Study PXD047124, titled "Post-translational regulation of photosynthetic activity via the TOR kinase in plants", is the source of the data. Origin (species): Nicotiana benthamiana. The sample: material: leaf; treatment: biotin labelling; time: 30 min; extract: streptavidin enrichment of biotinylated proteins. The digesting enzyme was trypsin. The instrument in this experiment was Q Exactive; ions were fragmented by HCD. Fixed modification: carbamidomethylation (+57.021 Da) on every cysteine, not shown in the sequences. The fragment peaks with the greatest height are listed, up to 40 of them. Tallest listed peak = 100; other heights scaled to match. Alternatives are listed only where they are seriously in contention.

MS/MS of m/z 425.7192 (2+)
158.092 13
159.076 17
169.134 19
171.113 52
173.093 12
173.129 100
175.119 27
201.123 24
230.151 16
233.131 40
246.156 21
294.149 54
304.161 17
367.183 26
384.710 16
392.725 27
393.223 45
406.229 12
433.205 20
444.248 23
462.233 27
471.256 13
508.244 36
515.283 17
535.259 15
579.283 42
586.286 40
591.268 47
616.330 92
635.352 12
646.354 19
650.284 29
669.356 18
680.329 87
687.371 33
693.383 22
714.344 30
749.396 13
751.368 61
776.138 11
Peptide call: VATADVM[Oxidation]K [99%]
PTMs: oxidation on M7
Theoretical neutral mass: 849.4266 Da
Precursor error: -3.2 ppm
Matched intensity: 43%
Labelled peaks: 171.113: b2; 230.151: y2-CH4SO; 294.149: y2; 367.183: y7-H2O++; 444.248: y4-CH4SO; 508.244: y4; 515.283: y5-CH4SO; 579.283: y5; 616.330: y6-CH4SO; 680.329: y6; 687.371: y7-CH4SO; 751.368: y7